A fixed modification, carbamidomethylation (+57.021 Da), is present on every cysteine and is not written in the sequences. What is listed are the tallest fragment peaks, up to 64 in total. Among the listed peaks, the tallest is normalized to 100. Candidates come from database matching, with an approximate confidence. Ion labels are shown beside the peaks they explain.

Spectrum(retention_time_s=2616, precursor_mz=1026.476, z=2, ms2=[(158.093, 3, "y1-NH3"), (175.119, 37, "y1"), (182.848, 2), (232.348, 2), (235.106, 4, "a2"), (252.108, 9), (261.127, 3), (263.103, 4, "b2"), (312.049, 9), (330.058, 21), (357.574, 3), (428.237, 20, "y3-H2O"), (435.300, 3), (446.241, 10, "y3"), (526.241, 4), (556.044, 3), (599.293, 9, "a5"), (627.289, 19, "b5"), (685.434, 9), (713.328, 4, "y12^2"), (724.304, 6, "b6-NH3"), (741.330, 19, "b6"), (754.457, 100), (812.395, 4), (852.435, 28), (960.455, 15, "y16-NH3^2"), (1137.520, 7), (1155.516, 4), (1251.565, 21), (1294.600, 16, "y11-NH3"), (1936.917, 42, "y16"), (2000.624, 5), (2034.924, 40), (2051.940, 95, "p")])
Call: DFLNHNPNNPAWADRDR
Estimated probability: 90%
Mods: none; Elemental formula: C88H126N30O28; Calculated monoisotopic mass: 2050.9358 Da; Share of listed intensity explained: 52%; Bonds covered: 6 of 16; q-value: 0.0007; Neutral mass: 2050.937 Da; Residues the ladder does not order: L3-H5, P7-D14, R15-D16

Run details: Peptides were produced with trypsin as the protease.